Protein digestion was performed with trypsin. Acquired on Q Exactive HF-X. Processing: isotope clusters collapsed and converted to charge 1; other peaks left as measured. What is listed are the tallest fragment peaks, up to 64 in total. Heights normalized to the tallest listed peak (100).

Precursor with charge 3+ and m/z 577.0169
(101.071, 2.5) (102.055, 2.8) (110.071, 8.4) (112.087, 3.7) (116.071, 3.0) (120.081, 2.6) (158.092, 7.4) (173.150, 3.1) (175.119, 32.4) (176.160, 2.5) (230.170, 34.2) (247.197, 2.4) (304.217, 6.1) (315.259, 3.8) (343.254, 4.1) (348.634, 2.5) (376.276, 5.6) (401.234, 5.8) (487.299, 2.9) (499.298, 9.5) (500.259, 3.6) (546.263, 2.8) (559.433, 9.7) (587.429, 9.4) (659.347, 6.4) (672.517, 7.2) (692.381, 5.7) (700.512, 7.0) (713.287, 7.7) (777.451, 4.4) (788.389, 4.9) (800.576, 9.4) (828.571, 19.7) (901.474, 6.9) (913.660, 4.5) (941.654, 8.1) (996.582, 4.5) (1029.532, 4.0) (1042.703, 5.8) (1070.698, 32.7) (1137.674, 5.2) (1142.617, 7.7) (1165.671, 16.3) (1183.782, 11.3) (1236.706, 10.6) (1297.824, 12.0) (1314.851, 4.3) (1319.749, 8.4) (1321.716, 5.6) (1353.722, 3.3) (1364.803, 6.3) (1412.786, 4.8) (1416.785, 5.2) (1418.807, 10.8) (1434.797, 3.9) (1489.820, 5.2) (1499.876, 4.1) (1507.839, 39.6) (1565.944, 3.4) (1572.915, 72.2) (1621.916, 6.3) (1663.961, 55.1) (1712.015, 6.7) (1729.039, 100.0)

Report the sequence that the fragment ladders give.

Precursor (3+) at m/z 577.0169: neutral mass 1728.029 Da.

From a start of water plus a proton (19.018), the y ions read from the C-terminal end:
y1 175.119: +156.101 = R
y 546.263: +371.144 = a gap (residues unknown)
y 659.347: +113.084 = L/I
y 788.389: +129.042 = E
y 901.474: +113.085 = L/I
y 1029.532: +128.058 = Q
y 1142.617: +113.085 = L/I
From the last y ion up to MH+: 586.42 = K(+229.16) with the terminal +229.16

b ions: N-terminus first, starting mass one proton (1.007):
b1 587.429: +586.422 = K(+229.16) with the terminal +229.16
b2 700.512: +113.083 = L/I
b3 828.571: +128.059 = Q
b4 941.654: +113.083 = L/I
b5 1070.698: +129.044 = E
b6 1183.782: +113.084 = L/I
b7 1297.824: +114.042 = N
Between the last b ion and the whole peptide (MH+ - H2O): 413.20 = a gap (residues unknown)

b 1297.824 plus y 175.119 differs from the neutral mass plus two protons by 257.10 = a gap (could be A + W, or C(+57.02) + P, or E + Q, in either order)

From these steps alone: (tmt)-K(tmt)LQLELN<257.10>R. Leu and Ile weigh the same, so both are written L.

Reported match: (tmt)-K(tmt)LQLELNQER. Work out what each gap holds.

- QE: calculated 257.101, observed 257.10
Its calculated mass is 1728.030 Da, and the precursor gives 1728.029.

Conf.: confident
What each peak is: y1 +R at 175.119; y4 +NQE at 546.263; y5 +L at 659.347; y6 +E at 788.389; y7 +L at 901.474; y8 +Q at 1029.532; y9 +L at 1142.617; b1 +(tmt)-K(tmt) at 587.429; b2 +L at 700.512; b3 +Q at 828.571; b4 +L at 941.654; b5 +E at 1070.698; b6 +L at 1183.782; b7 +N at 1297.824; y1-NH3 at 158.092; a1 at 559.433; a2 at 672.517; a3 at 800.576; a4 at 913.660; a5 at 1042.703; p at 1729.039; imm. Q at 101.071; imm. E at 102.055; imm. R-NH3 at 112.087; whole tag at 230.170